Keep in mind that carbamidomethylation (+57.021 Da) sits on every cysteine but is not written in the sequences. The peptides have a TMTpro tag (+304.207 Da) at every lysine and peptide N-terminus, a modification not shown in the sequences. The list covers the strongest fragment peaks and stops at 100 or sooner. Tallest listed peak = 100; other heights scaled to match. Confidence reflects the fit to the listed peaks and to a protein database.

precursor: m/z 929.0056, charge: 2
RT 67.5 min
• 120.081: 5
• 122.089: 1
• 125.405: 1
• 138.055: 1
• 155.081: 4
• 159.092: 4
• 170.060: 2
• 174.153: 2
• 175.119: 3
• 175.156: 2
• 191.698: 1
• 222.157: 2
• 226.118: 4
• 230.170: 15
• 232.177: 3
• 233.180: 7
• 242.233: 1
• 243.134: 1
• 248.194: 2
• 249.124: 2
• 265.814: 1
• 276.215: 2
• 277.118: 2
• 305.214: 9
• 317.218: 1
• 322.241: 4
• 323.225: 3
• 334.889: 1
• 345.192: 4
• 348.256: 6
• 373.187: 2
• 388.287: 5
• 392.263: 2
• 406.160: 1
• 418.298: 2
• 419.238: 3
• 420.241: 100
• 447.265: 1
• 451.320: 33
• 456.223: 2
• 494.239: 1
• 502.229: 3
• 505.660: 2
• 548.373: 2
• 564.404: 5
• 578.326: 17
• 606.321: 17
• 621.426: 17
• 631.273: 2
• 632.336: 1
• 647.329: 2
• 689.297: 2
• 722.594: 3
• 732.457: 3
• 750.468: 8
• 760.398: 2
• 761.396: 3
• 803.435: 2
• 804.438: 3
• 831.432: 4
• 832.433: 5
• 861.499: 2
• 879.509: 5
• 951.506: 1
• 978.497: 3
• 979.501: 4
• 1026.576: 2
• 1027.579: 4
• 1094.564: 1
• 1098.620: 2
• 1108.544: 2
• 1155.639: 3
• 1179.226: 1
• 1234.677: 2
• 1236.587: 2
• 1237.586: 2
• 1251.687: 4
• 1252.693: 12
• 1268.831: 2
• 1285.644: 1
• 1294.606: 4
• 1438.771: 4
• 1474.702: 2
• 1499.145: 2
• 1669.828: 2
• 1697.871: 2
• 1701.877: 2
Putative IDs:
1. DWPGAFEEGLK - 0.99
Modifications: only the fixed ones; Monoisotopic mass: 1855.9965 Da; Bond coverage: 9 of 10
Matched peaks: 420.24 = b1 | 451.32 = y1 | 606.32 = b2 | 578.33 = a2 | 621.43 = y3 | 305.21 = cleaved tag | 750.47 = y4 | 879.51 = y5 | 564.40 = y2 | 120.08 = imm(F) | 226.12 = internal PGA | 155.08 = internal PG | 831.43 = b5 | 159.09 = imm(W) | 979.50 = b6 isotope | 1251.69 = y9 | 502.23 = internal PGAFE | 978.50 = b6 | 732.46 = y4-H2O | 760.40 = b4 | 1026.58 = y6 | 631.27 = internal PGAFEE | 803.44 = a5 | 861.50 = y5-H2O | 277.12 = internal FE | 373.19 = internal PGAF | 1237.59 = b8 isotope | 1236.59 = b8 | 249.12 = internal FE-CO | 406.16 = internal FEE

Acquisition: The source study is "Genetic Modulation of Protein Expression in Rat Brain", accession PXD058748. Source organism: Rattus norvegicus. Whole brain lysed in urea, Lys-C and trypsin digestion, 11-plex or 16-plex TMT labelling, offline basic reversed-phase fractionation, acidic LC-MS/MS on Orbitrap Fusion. Experimental condition: material: whole brain. Proteins were cut into peptides with trypsin. Instrument: Orbitrap Fusion; fragmentation: HCD.